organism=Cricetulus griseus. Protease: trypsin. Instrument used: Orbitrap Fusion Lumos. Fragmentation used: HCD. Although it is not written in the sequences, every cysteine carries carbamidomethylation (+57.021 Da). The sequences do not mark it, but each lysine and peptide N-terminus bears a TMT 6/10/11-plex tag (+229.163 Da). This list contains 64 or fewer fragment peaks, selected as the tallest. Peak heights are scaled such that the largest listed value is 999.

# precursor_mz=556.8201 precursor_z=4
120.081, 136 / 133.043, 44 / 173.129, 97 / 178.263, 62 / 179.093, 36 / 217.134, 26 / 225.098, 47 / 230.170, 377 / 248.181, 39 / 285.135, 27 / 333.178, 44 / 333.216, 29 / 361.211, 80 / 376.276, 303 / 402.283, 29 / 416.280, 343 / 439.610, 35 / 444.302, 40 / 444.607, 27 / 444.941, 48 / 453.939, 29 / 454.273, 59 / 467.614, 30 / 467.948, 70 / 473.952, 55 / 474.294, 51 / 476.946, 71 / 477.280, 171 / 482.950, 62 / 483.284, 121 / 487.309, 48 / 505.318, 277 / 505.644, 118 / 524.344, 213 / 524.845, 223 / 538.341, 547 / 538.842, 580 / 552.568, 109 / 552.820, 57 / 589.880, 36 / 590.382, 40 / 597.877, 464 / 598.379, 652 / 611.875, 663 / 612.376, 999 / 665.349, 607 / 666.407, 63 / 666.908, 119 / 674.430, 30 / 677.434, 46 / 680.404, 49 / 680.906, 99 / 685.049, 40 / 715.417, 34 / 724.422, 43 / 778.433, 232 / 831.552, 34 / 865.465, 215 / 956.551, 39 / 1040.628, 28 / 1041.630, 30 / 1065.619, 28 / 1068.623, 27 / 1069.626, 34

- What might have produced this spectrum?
  MIKPFFHSLCEK, probability 0.99

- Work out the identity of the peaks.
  {"120.081": "imm(F)", "133.043": "imm(C(cam))", "225.098": "internal HS", "230.170": "whole tag", "285.135": "internal FH", "333.178": "y3²⁺", "333.216": "a1", "361.211": "b1", "376.276": "y1", "416.280": "b3²⁺", "453.939": "b7³⁺", "474.294": "b2", "482.950": "b8³⁺", "487.309": "y2-H2O", "505.318": "y2", "538.341": "b5²⁺", "538.842": "b5²⁺ 13C", "552.568": "precursor-NH3⁴⁺", "552.820": "precursor-NH3⁴⁺ 13C", "611.875": "b6²⁺", "612.376": "b6²⁺ 13C", "665.349": "y3", "680.404": "b7²⁺", "778.433": "y4", "831.552": "b3", "865.465": "y5"}

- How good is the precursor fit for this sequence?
  Error in ppm: -0.2 (calculated m/z 556.8202).

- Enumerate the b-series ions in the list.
  b1, b2, b3, b5, b6, b7 and b8.

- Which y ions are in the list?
  y1, y2, y3, y4 and y5.